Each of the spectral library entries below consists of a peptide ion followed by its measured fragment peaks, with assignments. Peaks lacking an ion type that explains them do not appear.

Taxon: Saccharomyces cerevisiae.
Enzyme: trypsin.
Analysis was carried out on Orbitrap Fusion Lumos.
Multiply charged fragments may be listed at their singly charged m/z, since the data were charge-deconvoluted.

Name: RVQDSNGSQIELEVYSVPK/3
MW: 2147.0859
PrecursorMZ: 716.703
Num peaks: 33
197.129 4 VP internal
215.139 8 IE-CO internal
226.155 5 y2-H2O+
243.134 12 IE internal
244.166 41 y2+
343.234 7 y3+
384.236 9 b3+
430.267 9 y4+
499.263 12 b4+
586.295 7 b5+
593.330 16 y5+
692.399 18 y6+
700.339 15 b6+
729.362 5 a7+
757.360 37 b7+
816.400 6 a8+
821.441 25 y7+
826.379 30 b8-H2O+
844.392 30 b8+
934.525 35 y8+
944.455 16 b17-NH3++
954.438 18 b9-H2O+
955.427 7 b9-NH3+
972.450 100 b9+
1045.556 5 y9-H2O+
1057.539 11 a10+
1063.568 41 y9+
1085.535 29 b10+
1176.651 19 y10+
1197.554 7 b11-NH3+
1214.577 35 b11+
1327.661 7 b12+
1456.703 7 b13+
How sure: very high, 99%

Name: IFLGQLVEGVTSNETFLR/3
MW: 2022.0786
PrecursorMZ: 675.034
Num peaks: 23
201.124 2 VT internal
229.119 3 VE internal
233.165 4 a2+
261.160 4 b2+
271.177 4 y2-NH3+
286.141 1 VEG internal
288.204 100 y2+
299.172 2 LGQ internal
387.188 6 EGVT internal
435.273 2 y3+
536.320 3 y4+
559.326 2 b5+
665.364 3 y5+
672.412 4 b6+
771.480 1 b7+
779.406 6 y6+
849.414 1 y7-NH3+
866.438 9 y7+
950.464 1 y8-NH3+
957.543 2 b9+
967.486 16 y8+
1123.577 5 y10+
1252.620 4 y11+
How sure: very high, 99%